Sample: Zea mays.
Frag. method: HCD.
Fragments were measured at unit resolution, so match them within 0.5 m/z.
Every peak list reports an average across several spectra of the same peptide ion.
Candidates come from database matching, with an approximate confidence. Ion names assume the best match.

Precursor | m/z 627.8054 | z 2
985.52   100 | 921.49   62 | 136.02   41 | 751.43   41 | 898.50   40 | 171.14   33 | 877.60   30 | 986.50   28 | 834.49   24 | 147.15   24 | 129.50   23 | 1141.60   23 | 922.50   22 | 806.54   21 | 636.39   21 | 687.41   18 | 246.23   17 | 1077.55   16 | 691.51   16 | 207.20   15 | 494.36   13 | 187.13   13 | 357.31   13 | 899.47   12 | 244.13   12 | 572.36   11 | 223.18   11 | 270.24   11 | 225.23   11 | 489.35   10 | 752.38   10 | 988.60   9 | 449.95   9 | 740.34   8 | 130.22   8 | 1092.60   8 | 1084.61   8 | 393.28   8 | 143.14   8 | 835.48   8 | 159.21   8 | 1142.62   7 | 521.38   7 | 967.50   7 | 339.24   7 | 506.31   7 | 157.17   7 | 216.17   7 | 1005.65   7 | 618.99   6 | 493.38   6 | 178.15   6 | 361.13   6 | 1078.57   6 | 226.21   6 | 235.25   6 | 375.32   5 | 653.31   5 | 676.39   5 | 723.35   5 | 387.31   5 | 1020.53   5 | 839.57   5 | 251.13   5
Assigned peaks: 147.15 (y1 +K), 246.23 (y2 +V), 375.32 (y3 +E), 489.35 (y4 +N), 636.39 (y5 +M(ox)), 751.43 (y6 +D), 898.50 (y7 +F), 449.95 (y7^2), 985.52 (y8 +S), 493.38 (y8^2), 1084.61 (y9 +V), 1141.60 (y10 +G), 171.14 (b2 +LG), 270.24 (b3 +V), 357.31 (b4 +S), 130.22 (y1-NH3), 967.50 (y8-H2O), 339.24 (b4-H2O), 143.14 (a2), 618.99 (precursor-H2O^2), 752.38 (y6 iso1), 899.47 (y7 iso1), 986.50 (y8 iso1), 1142.62 (y10 iso1)
Proposed peptide: LGVSFDM(ox)NEVK, 99%
Chemical formula: C54H87N13O19S; Theoretical neutral mass: 1253.5962 Da; Bonds covered: 10 of 10; Stretches of unproven order: none